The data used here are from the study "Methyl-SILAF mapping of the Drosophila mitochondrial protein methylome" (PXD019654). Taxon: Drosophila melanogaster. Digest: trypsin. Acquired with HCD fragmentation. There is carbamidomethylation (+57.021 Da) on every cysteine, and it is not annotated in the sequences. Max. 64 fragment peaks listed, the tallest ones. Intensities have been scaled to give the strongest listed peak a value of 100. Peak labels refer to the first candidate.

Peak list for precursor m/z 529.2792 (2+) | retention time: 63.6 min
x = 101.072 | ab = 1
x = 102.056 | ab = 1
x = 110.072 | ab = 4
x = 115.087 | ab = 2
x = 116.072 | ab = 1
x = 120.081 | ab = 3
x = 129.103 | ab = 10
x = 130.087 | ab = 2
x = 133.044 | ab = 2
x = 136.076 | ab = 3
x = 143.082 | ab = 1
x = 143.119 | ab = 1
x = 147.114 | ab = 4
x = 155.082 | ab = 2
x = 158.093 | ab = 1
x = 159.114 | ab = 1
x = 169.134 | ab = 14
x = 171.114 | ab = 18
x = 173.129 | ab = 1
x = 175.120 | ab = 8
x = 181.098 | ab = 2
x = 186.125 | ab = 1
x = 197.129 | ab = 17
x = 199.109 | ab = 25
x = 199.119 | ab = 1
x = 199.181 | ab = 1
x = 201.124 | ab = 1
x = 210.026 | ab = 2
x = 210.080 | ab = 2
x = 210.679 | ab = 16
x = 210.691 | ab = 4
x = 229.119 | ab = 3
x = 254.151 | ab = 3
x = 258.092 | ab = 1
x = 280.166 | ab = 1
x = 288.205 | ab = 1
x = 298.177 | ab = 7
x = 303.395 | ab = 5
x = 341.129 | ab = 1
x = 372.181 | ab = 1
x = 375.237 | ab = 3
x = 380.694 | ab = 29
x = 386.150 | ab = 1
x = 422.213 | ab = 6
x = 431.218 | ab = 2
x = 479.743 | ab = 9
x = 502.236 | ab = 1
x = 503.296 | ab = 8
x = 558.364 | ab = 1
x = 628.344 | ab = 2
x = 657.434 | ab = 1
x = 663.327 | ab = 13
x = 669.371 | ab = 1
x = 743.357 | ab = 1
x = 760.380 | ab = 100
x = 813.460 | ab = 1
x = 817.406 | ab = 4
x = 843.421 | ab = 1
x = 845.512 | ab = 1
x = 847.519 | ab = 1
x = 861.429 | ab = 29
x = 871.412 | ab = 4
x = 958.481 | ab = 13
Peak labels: y1 = 175.12; y2 = 288.21; y3 = 375.24; y4 = 503.30; y5 = 663.33; y6 = 760.38; y6²⁺ = 380.69; y7 = 861.43; y7²⁺ = 431.22; y8 = 958.48; y8²⁺ = 479.74; b2 = 197.13; b3 = 298.18; y1-NH3 = 158.09; y6-NH3 = 743.36; y6-NH3²⁺ = 372.18; y7-H2O = 843.42; y7-H2O²⁺ = 422.21; b3-H2O = 280.17; a2 = 169.13; internal PT-CO = 171.11; internal SL-CO = 173.13; internal PT-H2O = 181.10; internal PT = 199.11; internal SL = 201.12; internal PC = 258.09; internal PCQ = 386.15; imm(Q) = 101.07; imm(C(cam)) = 133.04
Rank 1: VPTPCQSLR - 0.99
Mods: only the fixed ones
Calculated mass: 1056.5386 Da
Stretches of unproven order: none